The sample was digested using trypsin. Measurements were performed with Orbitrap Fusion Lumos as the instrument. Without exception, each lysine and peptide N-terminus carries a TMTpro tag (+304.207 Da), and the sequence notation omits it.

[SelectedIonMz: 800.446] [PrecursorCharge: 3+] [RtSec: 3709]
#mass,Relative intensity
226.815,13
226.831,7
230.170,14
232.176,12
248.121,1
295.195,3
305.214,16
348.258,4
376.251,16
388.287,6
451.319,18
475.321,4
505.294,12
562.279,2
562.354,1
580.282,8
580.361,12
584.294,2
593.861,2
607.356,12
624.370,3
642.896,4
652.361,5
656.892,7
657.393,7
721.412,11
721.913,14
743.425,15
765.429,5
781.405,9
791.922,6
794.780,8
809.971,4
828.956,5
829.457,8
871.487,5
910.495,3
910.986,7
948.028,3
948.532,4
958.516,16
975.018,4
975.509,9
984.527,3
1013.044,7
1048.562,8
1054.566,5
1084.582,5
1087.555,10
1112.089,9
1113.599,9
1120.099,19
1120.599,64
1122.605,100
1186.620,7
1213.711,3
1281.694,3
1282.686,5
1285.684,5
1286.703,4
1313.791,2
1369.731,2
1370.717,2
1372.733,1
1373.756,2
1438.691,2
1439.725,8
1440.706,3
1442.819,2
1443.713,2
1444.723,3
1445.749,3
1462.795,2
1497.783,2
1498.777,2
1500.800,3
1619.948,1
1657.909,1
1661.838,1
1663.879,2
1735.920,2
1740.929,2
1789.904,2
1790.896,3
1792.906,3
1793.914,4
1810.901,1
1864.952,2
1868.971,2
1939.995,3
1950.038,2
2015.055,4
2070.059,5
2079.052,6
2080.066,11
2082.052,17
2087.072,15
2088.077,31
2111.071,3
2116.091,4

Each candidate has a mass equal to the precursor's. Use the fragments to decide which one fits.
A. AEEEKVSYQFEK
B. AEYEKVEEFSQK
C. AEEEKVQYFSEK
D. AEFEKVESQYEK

D, peptide AEFEKVESQYEK.

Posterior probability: 0.99
Identified fragments:
tag ion 305.214
a1+ 348.258
b1+ 376.251
y1+ 451.319
b2+ 505.294
y2-H2O+ 562.354
y2+ 580.361
b5++ 607.356
a3+ 624.370
b3+ 652.361
b6++ 656.892
b6++ 13C 657.393
b7++ 721.412
b7++ 13C 721.913
y3+ 743.425
b4+ 781.405
precursor-NH3+++ 794.780
y8++ 809.971
b9++ 828.956
b9++ 13C 829.457
y4+ 871.487
b10++ 910.495
y10++ 948.028
y10++ 13C 948.532
y5+ 958.516
b11++ 975.018
y6+ 1087.555
y7+ 1186.620
b5+ 1213.711